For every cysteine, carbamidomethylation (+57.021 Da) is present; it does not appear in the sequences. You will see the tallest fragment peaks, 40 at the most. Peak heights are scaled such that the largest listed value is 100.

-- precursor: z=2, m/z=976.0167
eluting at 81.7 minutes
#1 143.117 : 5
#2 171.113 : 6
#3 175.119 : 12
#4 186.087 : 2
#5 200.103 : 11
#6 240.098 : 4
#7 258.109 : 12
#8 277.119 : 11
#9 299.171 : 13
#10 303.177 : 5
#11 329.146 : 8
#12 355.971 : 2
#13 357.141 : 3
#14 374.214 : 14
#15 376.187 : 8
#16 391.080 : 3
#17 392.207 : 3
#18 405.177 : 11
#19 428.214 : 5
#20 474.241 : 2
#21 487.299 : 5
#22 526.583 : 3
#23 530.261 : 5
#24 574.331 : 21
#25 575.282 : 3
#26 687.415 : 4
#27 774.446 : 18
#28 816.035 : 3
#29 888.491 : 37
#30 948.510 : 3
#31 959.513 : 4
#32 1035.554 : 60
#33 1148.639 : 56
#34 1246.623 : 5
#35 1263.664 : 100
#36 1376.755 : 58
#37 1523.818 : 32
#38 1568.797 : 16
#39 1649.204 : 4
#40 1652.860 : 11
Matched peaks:
175.12	y1
303.18	y2
374.21	y3
487.30	y4
574.33	y5
687.42	y6
774.45	y7
888.49	y8
1035.55	y9
1148.64	y10
1263.66	y11
1376.76	y12
1523.82	y13
1652.86	y14
171.11	b2
299.17	b3
428.21	b4
575.28	b5
143.12	a2
200.10	int AQ
240.10	int QE-H2O
258.11	int QE
277.12	int EF
329.15	int AQE
376.19	int FID
405.18	int QEF
Top candidate: VAQEFIDLFNSISLAQR (very strong)
Mods: none
Elemental formula: C88H139N23O27
Calculated monoisotopic mass: 1950.0211 Da
Cleavages seen: 15 of 16
From protein: Innexin (inx, A0A3Q0KNK2)
Location: 2-18
Observed mass: 1950.019 Da

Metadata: Sampled organism(s): Schistosoma mansoni. Cleavage enzyme: trypsin.